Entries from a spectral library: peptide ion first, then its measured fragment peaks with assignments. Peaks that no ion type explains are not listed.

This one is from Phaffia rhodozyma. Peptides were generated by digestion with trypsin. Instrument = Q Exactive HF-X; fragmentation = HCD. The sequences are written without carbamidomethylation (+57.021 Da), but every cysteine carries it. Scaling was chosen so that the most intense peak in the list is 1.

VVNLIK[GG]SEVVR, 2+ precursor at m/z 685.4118
m=831.4675 i=1.00 = y6
m=944.5513 i=0.74 = y7
m=313.1866 i=0.69 = b3
m=589.3304 i=0.56 = y5
m=1171.6796 i=0.50 = y9
m=171.1491 i=0.46 = a2
m=199.1440 i=0.39 = b2
m=175.1189 i=0.39 = y1
m=426.2701 i=0.29 = b4
m=1057.6365 i=0.28 = y8
m=398.2756 i=0.19 = a4
m=529.3204 i=0.18 = y8^2
m=472.7782 i=0.14 = y7^2
m=341.2179 i=0.12 = int NLI
m=502.2969 i=0.11 = y4
m=274.1868 i=0.11 = y2
m=327.2013 i=0.11 = int VNL
Match probability: 99%

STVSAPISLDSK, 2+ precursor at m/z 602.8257
m=759.4243 i=1.00 = y7
m=270.1445 i=0.91 = b3-H2O
m=129.1022 i=0.83 = y1-H2O
m=189.0869 i=0.81 = b2
m=147.1127 i=0.69 = y1
m=171.0762 i=0.66 = b2-H2O
m=549.2868 i=0.57 = y5
m=917.4924 i=0.49 = y9
m=161.0920 i=0.47 = a2
m=357.1762 i=0.33 = b4-H2O
m=234.1447 i=0.32 = y2
m=130.0861 i=0.30 = y1-NH3
Match probability: 99%